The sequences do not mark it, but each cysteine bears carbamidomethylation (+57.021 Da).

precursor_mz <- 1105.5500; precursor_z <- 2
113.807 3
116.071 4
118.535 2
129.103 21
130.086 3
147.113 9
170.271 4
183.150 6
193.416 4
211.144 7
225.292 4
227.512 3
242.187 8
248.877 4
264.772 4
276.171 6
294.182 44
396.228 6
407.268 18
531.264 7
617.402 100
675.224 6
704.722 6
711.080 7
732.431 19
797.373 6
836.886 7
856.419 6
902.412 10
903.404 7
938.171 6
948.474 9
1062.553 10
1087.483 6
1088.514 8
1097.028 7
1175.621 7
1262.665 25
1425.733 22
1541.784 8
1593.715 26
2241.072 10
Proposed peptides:
* LKNDQAN[Deamidated]YSLNTDDPLIFK (35%)
* LKN[Deamidated]DQANYSLNTDDPLIFK (30%)
* LKNDQ[Deamidated]ANYSLNTDDPLIFK (25%)
Species: Homo sapiens; Observed mass: 2209.085 Da
Peak identities, assuming the first:
y1-H2O 129.103
y1-NH3 130.086
y1 147.113
int(PL-CO) 183.150
int(PL) 211.144
b2 242.187
y2-H2O 276.171
y2 294.182
y3 407.268
y5 617.402
y6 732.431
b15-H2O(2+) 836.886
b16(2+) 902.412
y9 1062.553
precursor-NH3(2+) 1097.028
y10 1175.621
y11 1262.665
y12 1425.733
b14 1593.715

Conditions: Sampled organism(s): Homo sapiens. The peptides result from digestion with trypsin. These are HCD spectra.